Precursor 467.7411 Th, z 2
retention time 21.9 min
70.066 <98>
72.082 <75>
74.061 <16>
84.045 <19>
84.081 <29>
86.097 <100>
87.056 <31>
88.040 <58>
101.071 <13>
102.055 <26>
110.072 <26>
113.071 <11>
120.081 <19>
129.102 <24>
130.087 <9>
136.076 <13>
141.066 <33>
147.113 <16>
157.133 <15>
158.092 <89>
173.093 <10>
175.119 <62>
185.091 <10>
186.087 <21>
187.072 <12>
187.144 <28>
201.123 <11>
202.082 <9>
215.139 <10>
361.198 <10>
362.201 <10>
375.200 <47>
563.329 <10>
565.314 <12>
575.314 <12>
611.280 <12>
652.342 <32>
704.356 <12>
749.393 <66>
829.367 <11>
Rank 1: NAPSNYLR, 99%
Modified residues: none
Chemical formula: C40H63N13O13
Calculated monoisotopic mass: 933.4668 Da
Error: +0.9 ppm
Cleavages seen: 4 of 7
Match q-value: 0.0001
Protein match: UDP-glucose 4-epimerase (MXAN_1947, Q1DAY8)
Location: 177-184
Species: Myxococcus xanthus
Ions assigned: 70.07: immonium P; 86.10: immonium L/I; 87.06: a1; 136.08: immonium Y; 158.09: a2; 175.12: y1; 185.09: int PS; 186.09: b2; 202.08: int SN; 375.20: y6(2+); 565.31: y4; 652.34: y5; 749.39: y6

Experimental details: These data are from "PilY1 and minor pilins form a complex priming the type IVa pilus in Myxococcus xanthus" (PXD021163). The sample comes from Myxococcus xanthus DK 1622. Sample details: strain: DK1622 derivative. Cleavage enzyme: trypsin. Tandem mass spectra were obtained on Q Exactive.